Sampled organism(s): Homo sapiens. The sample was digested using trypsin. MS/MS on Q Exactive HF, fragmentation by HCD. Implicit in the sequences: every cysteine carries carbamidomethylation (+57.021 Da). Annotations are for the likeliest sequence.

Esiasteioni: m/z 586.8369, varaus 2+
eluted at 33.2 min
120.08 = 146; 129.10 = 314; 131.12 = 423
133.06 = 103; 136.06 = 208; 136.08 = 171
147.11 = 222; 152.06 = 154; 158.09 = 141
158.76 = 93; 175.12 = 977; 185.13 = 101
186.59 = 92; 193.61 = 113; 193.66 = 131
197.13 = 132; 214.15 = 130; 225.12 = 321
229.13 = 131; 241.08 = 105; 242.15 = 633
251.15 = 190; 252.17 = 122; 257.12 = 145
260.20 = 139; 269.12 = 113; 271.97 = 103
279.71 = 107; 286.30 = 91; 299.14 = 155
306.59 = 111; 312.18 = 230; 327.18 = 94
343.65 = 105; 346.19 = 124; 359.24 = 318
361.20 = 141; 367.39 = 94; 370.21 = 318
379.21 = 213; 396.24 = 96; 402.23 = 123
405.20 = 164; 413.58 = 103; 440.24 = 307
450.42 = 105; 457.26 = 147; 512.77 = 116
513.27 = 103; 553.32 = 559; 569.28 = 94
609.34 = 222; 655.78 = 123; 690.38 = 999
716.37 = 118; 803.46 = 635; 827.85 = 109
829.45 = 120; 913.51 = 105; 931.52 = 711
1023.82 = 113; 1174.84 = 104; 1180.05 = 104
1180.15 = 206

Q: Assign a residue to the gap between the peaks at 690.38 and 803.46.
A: A residue mass of 113.08, that of leucine or isoleucine (L/I), matches the observed gap of 113.08.

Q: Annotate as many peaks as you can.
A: 158.09 y1-NH3 | 175.12 y1 | 214.15 a2 | 225.12 b2-NH3 | 229.13 int QQ-CO | 242.15 b2 | 251.15 int LH | 257.12 int QQ | 312.18 y2 | 370.21 b3 | 379.21 int QLH | 402.23 y6^2 | 440.24 y3 | 553.32 y4 | 690.38 y5 | 803.46 y6 | 931.52 y7

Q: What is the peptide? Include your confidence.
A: LQQLHLQHR [secure]

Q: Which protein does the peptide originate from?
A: BMP-2-inducible protein kinase (BMP2K, Q9NSY1), residues 448 to 456.

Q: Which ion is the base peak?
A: The ion observed at m/z 690.38 is y5. It represents the last 5 residues (HLQHR), charge 1+.

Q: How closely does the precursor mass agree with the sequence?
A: The error is +1.6 ppm, given a calculated m/z of 586.8360.